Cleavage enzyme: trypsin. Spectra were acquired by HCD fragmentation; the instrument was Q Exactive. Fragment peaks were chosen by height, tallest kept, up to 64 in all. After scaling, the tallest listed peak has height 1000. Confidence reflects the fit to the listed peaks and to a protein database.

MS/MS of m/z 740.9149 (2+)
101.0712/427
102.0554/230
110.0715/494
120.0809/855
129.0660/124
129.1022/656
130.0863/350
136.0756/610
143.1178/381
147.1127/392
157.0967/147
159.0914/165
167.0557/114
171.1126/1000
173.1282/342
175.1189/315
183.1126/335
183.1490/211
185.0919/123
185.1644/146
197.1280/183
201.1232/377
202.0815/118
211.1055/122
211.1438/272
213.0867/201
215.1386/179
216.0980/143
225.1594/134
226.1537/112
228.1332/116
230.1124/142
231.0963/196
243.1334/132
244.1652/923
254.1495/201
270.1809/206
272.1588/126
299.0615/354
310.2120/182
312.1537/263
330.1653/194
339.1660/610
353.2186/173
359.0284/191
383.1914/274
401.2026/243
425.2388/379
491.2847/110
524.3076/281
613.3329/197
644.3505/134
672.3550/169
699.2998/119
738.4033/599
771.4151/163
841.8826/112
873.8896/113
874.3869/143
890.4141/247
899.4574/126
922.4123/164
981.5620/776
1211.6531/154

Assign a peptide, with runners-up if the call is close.
  VAVTEPLVDVVDPK, probability 0.99

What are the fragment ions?
immonium E 102.0554
y_1-18 129.1022
y_1-17 130.0863
a_2 143.1178
y_1 147.1127
b_2 171.1126
y_2-18 226.1537
y_2 244.1652
int AVT-18 254.1495
b_3 270.1809
int AVT 272.1588
int PLV 310.2120
int VDP 312.1537
int VTE 330.1653
b_4-18 353.2186
int AVTE 401.2026
int PLVD 425.2388
y_9^2 491.2847
int PLVDV 524.3076
y_6 672.3550
y_9 981.5620
y_11 1211.6531